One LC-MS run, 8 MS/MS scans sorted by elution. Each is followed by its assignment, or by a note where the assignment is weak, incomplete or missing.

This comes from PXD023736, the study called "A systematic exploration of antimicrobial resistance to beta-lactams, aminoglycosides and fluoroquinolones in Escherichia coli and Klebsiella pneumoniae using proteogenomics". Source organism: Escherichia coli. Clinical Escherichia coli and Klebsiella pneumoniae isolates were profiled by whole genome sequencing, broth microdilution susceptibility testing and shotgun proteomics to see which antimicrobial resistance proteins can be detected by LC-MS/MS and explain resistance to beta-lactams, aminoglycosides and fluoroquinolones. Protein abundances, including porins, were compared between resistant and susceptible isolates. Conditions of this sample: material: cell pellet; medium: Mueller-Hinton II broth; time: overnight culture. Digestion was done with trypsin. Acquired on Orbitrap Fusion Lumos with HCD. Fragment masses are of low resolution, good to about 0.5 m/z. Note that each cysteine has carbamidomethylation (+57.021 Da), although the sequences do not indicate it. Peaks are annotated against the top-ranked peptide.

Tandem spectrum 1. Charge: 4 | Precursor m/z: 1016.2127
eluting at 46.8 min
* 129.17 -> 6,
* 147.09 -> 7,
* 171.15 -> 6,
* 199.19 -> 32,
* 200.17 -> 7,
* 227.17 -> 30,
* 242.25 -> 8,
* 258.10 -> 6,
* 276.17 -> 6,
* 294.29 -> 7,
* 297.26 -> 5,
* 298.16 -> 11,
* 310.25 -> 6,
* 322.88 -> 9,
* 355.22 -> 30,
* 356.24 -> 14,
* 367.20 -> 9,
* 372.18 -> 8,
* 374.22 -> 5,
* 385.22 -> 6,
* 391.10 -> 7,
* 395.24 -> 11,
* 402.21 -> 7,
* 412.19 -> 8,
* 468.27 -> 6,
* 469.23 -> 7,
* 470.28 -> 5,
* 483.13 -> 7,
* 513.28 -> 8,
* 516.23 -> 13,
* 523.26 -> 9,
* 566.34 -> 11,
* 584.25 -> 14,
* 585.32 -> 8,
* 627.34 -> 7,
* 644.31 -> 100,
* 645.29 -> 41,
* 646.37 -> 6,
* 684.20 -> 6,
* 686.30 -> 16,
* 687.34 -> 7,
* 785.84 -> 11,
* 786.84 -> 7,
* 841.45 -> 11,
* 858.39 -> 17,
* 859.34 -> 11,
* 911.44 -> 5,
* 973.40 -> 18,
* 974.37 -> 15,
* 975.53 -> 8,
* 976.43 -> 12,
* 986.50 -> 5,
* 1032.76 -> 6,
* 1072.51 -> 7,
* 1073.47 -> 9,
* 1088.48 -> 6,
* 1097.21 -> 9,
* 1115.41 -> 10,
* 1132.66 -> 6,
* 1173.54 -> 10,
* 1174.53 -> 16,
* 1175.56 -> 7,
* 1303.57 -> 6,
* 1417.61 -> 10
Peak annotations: 147.09 (y1) | 276.17 (y2) | 391.10 (y3) | 644.31 (y5) | 322.88 (y5^2) | 858.39 (y7) | 986.50 (y8) | 1115.41 (y9) | 785.84 (y14^2) | 199.19 (b2) | 385.22 (b4) | 513.28 (b5) | 584.25 (b6) | 1097.21 (b19^2) | 1132.66 (b20^2) | 129.17 (y1-H2O) | 258.10 (y2-H2O) | 374.22 (y3-NH3) | 627.34 (y5-NH3) | 367.20 (b4-H2O) | 171.15 (a2) | 841.45 (y7-NH3 or y15-H2O^2) | 645.29 (y5 13C) | 859.34 (y7 13C)
Peptide call: TPEGQAPEEIIM(+15.99)DQHEEIEAVEPEASAEQVDPRDEK
Assignment confidence: good
Explained intensity: 47% | Backbone bonds with an ion: 14 of 35 | From protein: Protein GrpE (grpE, Q7ABI1) | Location: 8-43 | Observed mass: 4060.822 Da

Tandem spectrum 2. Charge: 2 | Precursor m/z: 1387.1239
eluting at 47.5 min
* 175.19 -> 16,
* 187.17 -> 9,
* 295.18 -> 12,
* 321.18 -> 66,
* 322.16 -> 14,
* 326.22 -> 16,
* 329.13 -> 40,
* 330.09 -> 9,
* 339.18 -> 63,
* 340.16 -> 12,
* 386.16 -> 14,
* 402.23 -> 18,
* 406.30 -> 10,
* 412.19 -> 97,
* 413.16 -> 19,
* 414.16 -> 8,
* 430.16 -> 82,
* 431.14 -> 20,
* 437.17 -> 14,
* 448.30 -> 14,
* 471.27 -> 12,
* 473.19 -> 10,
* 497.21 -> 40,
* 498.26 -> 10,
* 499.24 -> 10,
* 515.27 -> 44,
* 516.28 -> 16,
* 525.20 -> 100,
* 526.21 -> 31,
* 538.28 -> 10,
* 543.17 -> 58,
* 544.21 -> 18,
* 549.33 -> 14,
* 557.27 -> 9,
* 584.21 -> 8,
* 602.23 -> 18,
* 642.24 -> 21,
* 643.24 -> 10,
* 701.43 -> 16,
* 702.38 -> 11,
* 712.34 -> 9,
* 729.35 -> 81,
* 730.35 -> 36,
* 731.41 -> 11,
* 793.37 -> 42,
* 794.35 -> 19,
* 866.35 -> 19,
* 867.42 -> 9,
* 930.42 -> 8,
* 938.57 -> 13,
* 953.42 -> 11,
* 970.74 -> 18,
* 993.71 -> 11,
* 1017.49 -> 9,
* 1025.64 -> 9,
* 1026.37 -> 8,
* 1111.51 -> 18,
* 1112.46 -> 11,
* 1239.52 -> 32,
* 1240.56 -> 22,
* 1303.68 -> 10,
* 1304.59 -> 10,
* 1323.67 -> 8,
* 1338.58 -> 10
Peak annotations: 175.19 (y1) | 448.30 (y3) | 549.33 (y4) | 793.37 (y6) | 930.42 (y7) | 1017.49 (y8) | 1303.68 (y12) | 329.13 (b3) | 430.16 (b4) | 543.17 (b5) | 642.24 (b6) | 867.42 (b8) | 412.19 (b4-H2O) | 525.20 (b5-H2O) | 402.23 (a4) | 515.27 (a5) | 431.14 (b4 13C) | 526.21 (b5-H2O 13C) | 544.21 (b5 13C) | 643.24 (b6 13C) | 794.35 (y6 13C) | 1304.59 (y12 13C)
Peptide call: (-17.03)-QGCTIVQPLDM(+15.99)EVGAGTSHPM(+15.99)TCLR
Assignment confidence: firm
Explained intensity: 47% | Backbone bonds with an ion: 12 of 24 | From protein: Glycine--tRNA ligase alpha subunit (glyQ, P67026) | Location: 23-47 | Observed mass: 2772.233 Da

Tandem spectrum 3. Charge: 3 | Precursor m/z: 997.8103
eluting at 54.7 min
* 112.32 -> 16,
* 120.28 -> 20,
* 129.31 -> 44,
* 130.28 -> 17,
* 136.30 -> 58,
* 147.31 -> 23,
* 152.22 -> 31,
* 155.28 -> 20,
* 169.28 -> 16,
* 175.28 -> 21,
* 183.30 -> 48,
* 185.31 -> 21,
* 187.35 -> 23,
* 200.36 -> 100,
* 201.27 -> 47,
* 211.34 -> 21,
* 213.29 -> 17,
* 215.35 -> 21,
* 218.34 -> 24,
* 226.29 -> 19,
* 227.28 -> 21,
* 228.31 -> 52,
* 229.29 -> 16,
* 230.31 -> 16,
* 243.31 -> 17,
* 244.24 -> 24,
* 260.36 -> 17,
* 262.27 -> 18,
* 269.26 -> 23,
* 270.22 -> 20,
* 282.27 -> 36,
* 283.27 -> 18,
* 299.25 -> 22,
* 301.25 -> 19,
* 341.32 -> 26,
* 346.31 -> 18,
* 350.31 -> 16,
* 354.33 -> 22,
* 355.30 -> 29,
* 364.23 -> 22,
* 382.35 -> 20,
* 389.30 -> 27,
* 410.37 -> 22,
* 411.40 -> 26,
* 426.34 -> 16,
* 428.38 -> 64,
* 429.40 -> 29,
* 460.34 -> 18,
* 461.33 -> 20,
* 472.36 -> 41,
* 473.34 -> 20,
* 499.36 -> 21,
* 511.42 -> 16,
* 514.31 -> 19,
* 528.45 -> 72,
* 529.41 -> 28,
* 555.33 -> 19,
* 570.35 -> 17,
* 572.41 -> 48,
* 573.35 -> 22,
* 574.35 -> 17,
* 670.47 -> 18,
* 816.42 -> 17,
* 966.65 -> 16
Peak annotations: 147.31 (y1) | 260.36 (y2) | 528.45 (y5) | 228.31 (b2) | 299.25 (b3) | 428.38 (b4) | 129.31 (y1-H2O) | 243.31 (y2-NH3) | 511.42 (y5-NH3) | 282.27 (b3-NH3) | 410.37 (b4-H2O) | 200.36 (a2) | 136.30 (immonium Y) | 529.41 (y5 13C)
Peptide call: QVAEYADGIGPDYHM(+15.99)LIEETSQPGNIK
Assignment confidence: good
Explained intensity: 34% | Backbone bonds with an ion: 6 of 26 | From protein: Glycerophosphodiester phosphodiesterase, periplasmic (glpQ, P09394) | Location: 269-295 | Observed mass: 2990.409 Da

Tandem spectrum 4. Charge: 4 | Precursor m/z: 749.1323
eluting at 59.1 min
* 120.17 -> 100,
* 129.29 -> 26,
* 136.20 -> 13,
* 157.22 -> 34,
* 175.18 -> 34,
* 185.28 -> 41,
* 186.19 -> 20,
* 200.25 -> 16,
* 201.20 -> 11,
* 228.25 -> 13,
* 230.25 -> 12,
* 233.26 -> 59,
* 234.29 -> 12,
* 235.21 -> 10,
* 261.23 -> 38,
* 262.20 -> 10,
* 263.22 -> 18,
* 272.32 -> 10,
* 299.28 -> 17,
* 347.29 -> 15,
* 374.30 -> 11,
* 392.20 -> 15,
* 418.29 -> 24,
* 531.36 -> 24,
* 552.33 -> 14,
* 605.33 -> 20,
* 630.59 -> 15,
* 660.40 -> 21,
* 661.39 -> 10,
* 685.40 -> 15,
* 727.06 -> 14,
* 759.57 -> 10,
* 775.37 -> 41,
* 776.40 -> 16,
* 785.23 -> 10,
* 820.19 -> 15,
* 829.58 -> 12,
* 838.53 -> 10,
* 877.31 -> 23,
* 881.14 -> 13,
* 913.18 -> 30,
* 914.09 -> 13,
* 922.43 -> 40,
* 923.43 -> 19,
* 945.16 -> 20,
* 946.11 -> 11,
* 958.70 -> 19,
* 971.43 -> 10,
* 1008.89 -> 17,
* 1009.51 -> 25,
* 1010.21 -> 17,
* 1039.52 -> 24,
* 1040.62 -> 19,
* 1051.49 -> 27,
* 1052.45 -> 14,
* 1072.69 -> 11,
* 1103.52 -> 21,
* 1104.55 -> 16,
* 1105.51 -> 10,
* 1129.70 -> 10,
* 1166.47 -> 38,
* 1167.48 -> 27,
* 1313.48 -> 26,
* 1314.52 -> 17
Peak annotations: 175.18 (y1) | 877.31 (y7) | 1103.52 (y9) | 552.33 (y9^2) | 945.16 (y16^2) | 630.59 (y16^3) | 261.23 (b2) | 374.30 (b3) | 157.22 (y1-H2O) | 233.26 (a2) | 531.36 (a5) | 120.17 (immonium F)
Peptide call: FLLANLNGFDPAKDM(+15.99)VKPEEM(+15.99)VVLDR
Assignment confidence: good
Explained intensity: 30% | Backbone bonds with an ion: 6 of 25 | From protein: Isoleucine--tRNA ligase (ileS, Q8XA49) | Location: 661-686 | Observed mass: 2992.500 Da

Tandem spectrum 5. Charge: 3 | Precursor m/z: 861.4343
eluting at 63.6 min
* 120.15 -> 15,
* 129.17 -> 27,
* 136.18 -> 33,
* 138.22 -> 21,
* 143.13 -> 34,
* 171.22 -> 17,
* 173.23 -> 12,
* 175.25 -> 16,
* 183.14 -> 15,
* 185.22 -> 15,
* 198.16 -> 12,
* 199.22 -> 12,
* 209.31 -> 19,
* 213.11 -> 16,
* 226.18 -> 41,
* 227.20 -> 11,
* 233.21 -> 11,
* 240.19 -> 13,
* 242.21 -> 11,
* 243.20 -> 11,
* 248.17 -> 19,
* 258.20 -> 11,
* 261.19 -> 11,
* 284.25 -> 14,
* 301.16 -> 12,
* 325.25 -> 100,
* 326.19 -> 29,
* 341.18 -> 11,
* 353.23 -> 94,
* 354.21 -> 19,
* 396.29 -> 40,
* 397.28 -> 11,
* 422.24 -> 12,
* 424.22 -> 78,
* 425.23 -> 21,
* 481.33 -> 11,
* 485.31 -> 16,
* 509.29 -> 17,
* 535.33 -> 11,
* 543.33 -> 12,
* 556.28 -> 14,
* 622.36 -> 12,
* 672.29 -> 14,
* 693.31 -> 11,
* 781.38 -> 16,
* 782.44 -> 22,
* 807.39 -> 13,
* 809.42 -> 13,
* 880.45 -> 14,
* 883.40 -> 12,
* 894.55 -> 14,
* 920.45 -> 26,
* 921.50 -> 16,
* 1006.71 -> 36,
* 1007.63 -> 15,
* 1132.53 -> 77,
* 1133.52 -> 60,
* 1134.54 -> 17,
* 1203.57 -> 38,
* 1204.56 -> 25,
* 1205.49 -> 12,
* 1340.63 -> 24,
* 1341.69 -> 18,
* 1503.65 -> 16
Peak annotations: 622.36 (y6) | 693.31 (y7) | 807.39 (y8) | 920.45 (y9) | 1132.53 (y11) | 1203.57 (y12) | 1340.63 (y13) | 1503.65 (y14) | 1006.71 (y19^2) | 183.14 (b2) | 240.19 (b3) | 353.23 (b4) | 424.22 (b5) | 120.15 (immonium F) | 136.18 (immonium Y) | 354.21 (b4 13C) | 425.23 (b5 13C) | 921.50 (y9 13C) | 1133.52 (y11 13C) | 1341.69 (y13 13C)
Peptide call: (-17.03)-QAGIAM(+15.99)PQVAIYHAPDINAFATGAR
Assignment confidence: firm
Explained intensity: 44% | Backbone bonds with an ion: 13 of 24 | From protein: Protease HtpX (htpX, P65813) | Location: 88-112 | Observed mass: 2581.281 Da

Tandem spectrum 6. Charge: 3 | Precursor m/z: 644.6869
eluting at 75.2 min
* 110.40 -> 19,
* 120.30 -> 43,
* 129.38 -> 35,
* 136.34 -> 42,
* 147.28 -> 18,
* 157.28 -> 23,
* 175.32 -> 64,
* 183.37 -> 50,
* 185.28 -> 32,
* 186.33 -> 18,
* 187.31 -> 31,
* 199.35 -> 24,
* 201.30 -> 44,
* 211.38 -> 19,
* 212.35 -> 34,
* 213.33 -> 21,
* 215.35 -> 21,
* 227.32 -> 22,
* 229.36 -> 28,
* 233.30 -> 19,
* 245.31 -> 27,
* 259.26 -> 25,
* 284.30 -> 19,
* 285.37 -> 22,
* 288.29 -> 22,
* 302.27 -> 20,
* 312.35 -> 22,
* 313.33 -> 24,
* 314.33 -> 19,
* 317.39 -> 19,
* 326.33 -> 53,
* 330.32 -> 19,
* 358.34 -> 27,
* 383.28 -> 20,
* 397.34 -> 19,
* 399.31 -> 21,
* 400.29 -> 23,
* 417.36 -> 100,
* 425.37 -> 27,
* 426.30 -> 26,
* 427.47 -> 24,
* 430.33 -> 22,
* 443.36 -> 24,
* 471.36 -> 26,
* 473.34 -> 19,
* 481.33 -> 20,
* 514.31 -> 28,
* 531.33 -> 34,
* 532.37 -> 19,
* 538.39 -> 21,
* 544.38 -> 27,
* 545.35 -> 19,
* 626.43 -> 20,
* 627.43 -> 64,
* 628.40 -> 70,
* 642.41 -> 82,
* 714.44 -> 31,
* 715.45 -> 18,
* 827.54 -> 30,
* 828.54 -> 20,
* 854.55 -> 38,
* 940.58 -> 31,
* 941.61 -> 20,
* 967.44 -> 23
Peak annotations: 175.32 (y1) | 285.37 (y5^2) | 399.31 (y7^2) | 967.44 (y9) | 185.28 (b2) | 397.34 (b4)
Peptide call: IAPDLDQVLVALDEPPAR
Assignment confidence: tentative
Next best: LDNGEYDAIILAVAGLKR picked at isotope +1 [speculative]
The fragments do not clearly separate these candidates.
Observed mass: 1931.039 Da

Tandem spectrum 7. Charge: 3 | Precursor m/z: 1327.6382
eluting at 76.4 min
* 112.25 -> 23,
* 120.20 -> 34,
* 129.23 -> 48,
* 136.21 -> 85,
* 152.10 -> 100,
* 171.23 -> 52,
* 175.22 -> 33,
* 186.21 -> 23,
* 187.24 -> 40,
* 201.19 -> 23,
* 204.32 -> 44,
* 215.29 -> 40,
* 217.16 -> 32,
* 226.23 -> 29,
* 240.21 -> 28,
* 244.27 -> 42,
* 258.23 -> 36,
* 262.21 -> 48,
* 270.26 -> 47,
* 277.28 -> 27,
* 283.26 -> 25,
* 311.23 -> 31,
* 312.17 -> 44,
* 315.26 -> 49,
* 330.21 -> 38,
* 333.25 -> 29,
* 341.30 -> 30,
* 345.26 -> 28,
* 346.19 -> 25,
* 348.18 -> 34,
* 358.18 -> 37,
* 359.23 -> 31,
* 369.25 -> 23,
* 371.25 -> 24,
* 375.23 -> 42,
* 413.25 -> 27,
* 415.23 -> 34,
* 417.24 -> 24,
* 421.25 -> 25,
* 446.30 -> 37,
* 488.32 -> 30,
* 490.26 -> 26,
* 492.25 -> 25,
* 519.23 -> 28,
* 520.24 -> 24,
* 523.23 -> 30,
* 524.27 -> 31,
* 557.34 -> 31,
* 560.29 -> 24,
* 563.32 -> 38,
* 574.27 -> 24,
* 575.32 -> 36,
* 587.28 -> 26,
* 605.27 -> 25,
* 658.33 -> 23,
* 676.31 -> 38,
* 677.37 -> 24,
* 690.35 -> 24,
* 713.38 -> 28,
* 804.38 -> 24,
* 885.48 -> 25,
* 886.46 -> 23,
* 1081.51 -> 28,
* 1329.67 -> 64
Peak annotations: 204.32 (y2) | 333.25 (y3) | 446.30 (y4) | 575.32 (y5) | 690.35 (y6) | 804.38 (y7) | 1081.51 (y10) | 171.23 (b2) | 258.23 (b3) | 605.27 (b6) | 676.31 (b7) | 129.23 (y1-H2O) | 186.21 (y2-H2O) | 240.21 (b3-H2O) | 587.28 (b6-H2O) | 658.33 (b7-H2O) | 120.20 (immonium F) | 136.21 (immonium Y)
Peptide call: IGSFEAALLAYVDRDHAPLM(+15.99)QEINQTGGYNDEIEGK
Assignment confidence: good
Explained intensity: 29% | Backbone bonds with an ion: 11 of 35 | From protein: ATP synthase subunit alpha (atpA, P0ABB2) | Location: 464-499 | Observed mass: 3979.893 Da

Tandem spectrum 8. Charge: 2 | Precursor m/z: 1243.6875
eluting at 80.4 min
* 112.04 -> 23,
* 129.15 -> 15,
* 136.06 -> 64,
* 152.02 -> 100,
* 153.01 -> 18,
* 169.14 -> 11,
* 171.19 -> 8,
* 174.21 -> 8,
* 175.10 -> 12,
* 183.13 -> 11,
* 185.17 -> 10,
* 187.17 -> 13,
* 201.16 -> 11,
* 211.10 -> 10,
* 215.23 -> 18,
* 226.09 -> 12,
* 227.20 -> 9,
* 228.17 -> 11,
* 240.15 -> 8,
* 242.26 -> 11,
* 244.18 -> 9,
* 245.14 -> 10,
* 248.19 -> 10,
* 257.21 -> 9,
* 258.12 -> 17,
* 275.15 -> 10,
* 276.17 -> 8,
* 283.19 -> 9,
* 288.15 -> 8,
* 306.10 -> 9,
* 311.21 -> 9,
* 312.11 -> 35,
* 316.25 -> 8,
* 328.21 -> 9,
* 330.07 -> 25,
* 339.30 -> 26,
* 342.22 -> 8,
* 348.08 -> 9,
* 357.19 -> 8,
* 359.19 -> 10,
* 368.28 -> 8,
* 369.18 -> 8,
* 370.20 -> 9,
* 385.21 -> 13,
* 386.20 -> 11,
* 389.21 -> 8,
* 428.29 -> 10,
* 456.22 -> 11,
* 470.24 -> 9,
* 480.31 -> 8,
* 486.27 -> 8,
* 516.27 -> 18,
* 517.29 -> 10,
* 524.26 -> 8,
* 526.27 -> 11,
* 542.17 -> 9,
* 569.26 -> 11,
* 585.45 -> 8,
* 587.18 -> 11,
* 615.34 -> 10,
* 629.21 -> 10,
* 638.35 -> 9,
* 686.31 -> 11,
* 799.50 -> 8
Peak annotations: 275.15 (y2) | 516.27 (y4) | 615.34 (y5) | 799.50 (y7) | 215.23 (b2) | 328.21 (b3) | 385.21 (b4) | 456.22 (b5) | 258.12 (y2-NH3) | 187.17 (a2) | 357.19 (a4) | 428.29 (a5) | 686.31 (b7 or y6)
Peptide call: TLLGADDKAGIAEIM(+15.99)TALAVLQQK
Assignment confidence: good
Explained intensity: 18% | Backbone bonds with an ion: 8 of 23 | From protein: Peptidase T (pepT, P65804) | Location: 135-158 | Observed mass: 2485.360 Da